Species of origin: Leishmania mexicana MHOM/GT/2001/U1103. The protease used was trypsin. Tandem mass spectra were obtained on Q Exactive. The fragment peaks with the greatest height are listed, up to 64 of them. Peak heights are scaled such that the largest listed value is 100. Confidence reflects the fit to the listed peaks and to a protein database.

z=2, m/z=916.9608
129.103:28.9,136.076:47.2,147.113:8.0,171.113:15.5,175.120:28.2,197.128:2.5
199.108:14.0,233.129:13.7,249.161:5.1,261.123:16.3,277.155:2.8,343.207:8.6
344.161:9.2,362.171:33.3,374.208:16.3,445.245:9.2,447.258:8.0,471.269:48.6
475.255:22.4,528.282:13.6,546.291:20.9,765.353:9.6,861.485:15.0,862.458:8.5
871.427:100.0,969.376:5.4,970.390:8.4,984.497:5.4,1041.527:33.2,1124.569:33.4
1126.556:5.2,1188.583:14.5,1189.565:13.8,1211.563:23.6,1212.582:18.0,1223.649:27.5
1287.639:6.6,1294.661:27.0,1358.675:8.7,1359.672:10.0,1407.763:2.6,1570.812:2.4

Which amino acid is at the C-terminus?
Arginine [R].

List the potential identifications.
TPYLAVM[Oxidation]GIPSTDQPAR
Probability: 99%

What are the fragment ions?
y(1) (175.120); y(3) (343.207); y(4) (471.269); y(8) (871.427); y(9) (984.497); y(10) (1041.527); y(11) (1188.583); y(12) (1287.639); y(13) (1358.675); b(2) (199.108); b(3) (362.171); b(4) (475.255); b(5) (546.291); y(11)-CH4SO (1124.569); y(14)-CH4SO (1407.763); b(3)-H2O (344.161); b(5)-H2O (528.282); a(2) (171.113); a(4) (447.258); int(PY-CO) (233.129); int(YL-CO) (249.161); int(PY) (261.123); int(YL) (277.155); int(PYL) (374.208); int(PYLA) (445.245); imm(Y) (136.076); y(13) isotope (1359.672)